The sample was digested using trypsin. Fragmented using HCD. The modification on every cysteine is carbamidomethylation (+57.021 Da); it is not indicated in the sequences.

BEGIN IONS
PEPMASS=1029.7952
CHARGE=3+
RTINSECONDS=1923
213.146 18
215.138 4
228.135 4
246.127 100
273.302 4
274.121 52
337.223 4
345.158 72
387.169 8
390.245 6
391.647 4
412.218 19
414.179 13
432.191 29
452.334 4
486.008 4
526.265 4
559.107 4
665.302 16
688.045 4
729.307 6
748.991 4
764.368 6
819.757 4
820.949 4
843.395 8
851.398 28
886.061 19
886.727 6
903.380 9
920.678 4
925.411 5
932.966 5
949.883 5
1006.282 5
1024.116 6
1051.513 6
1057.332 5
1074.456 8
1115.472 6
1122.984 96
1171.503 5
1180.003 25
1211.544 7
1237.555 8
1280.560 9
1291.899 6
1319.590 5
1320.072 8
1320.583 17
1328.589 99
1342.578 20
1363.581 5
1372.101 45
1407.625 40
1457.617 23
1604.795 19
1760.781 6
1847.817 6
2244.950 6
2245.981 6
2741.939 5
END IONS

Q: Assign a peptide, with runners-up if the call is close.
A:
1. CLASPSLNPGNESGFVDMCSLSVCDSKR - 99%

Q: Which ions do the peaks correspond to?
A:
390.245,y3
665.302,y5
764.368,y6
851.398,y7
1051.513,y9
526.265,y9^2
1211.544,y10
1342.578,y11
1457.617,y12
729.307,y12^2
1760.781,y15
1847.817,y16
1074.456,y19^2
2244.950,y20
1122.984,y20^2
1180.003,y21^2
1328.589,y24^2
1372.101,y25^2
1407.625,y26^2
274.121,b2
345.158,b3
432.191,b4
843.395,b8
1171.503,y21-17^2
1319.590,y24-18^2
1320.072,y24-17^2
1363.581,y25-17^2
414.179,b4-18
246.127,a2
1024.116,prec-17^3
228.135,internal LN
412.218,internal PSLN
1320.583,y24-17^2 isotope

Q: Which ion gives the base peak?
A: m/z: 246.127 | Ion: a2 | Description: the first 2 residues (CL), charge 1+, minus CO

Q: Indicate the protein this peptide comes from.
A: Chromodomain-helicase-DNA-binding protein 6 (CHD6, Q8TD26), residues 1809 to 1836.

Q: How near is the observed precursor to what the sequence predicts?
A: The theoretical m/z is 1029.7928, which gives an error of +2.3 ppm.